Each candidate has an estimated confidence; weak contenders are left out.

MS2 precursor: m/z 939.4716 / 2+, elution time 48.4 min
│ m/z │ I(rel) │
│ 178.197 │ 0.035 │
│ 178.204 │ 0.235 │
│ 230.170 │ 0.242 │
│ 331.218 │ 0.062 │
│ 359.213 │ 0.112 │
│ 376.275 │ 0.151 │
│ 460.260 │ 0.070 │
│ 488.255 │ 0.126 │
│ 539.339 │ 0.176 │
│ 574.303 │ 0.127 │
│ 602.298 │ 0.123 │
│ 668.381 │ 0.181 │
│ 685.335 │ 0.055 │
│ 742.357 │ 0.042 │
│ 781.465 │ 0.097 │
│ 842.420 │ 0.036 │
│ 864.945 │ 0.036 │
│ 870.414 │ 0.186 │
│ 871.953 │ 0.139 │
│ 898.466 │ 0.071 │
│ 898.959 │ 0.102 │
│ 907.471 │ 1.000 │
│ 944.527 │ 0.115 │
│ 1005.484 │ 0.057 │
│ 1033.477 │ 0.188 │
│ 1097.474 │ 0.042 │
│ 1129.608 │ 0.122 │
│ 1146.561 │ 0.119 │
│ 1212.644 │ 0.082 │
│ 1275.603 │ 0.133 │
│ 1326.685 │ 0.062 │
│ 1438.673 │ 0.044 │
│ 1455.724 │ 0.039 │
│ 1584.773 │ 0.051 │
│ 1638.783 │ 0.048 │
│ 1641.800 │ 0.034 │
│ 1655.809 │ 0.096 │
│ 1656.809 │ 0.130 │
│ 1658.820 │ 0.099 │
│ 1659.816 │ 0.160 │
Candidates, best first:
* [+229.1629]-EENM[+15.9949]GQYIEYK[+229.1629] (confidence 99%)
Mods: a TMT 6/10/11-plex tag on the N-terminus, oxidation on M4 and a TMT 6/10/11-plex tag on K11
Precursor mass error: +0.2 ppm
Intensity explained: 74%
Source protein: 15-hydroxyprostaglandin dehydrogenase [NAD(+)] (Hpgd, Q8VCC1)
Species: Mus musculus
Precursor neutral mass: 1876.929 Da
Peak assignments: 907.47 = parent-CH4SO^2; 230.17 = intact tag; 1033.48 = b7-CH4SO; 870.41 = b6-CH4SO; 668.38 = y3; 539.34 = y2; 376.28 = y1; 1275.60 = b9-CH4SO; 574.30 = a3; 488.26 = b2; 602.30 = b3; 1129.61 = y7; 1146.56 = b8-CH4SO; 944.53 = y5; 359.21 = b1; 781.47 = y4; 1212.64 = y8-CH4SO; 460.26 = a2; 1326.69 = y9-CH4SO; 331.22 = a1; 685.34 = b4-CH4SO; 1438.67 = b10-CH4SO; 742.36 = b5-CH4SO; 1097.47 = b7; 1455.72 = y10-CH4SO

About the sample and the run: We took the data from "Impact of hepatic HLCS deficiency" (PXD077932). organism=Mus musculus. Sample details: run type: fraction series; material: liver; genotype: Hlcs floxed; time: 24 h fasted; tmt mix: eGFP-injected control and iCre-injected Hlcs liver knockout; fraction: 21. Enzyme used for proteolysis: trypsin. Fragment spectra were generated by HCD and measured on Orbitrap Fusion Lumos.